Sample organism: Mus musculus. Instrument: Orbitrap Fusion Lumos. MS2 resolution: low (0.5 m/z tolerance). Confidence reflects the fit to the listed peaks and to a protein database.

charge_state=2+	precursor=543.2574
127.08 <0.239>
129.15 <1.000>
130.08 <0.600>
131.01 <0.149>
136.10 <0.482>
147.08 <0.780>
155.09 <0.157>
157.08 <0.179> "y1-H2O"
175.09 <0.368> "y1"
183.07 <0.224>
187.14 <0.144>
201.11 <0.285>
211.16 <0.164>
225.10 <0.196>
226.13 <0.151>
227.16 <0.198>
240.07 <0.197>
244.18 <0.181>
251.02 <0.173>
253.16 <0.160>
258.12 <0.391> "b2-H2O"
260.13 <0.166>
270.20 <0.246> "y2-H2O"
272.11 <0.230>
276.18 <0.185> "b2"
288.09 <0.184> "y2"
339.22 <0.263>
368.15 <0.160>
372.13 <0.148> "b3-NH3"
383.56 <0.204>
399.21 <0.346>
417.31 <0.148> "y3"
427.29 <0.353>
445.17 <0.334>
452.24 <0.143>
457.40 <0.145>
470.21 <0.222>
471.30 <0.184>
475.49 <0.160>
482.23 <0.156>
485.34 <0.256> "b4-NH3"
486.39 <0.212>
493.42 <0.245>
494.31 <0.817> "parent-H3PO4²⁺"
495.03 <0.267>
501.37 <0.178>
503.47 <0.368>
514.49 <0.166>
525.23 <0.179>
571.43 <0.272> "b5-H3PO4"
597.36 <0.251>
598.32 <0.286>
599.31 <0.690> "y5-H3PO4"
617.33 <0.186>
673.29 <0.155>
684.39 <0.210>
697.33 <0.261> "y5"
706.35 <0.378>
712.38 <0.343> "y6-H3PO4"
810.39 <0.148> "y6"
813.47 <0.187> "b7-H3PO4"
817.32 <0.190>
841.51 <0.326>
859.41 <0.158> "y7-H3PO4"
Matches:
1. QM(ox)LLS(ph)ELR, high
Modified residues: oxidation on M2 and phosphorylation on S5; Calculated monoisotopic mass: 1084.4988 Da; Bonds covered: 5 of 7; Order not fixed by the main ion series: Q1-M2, L4-S5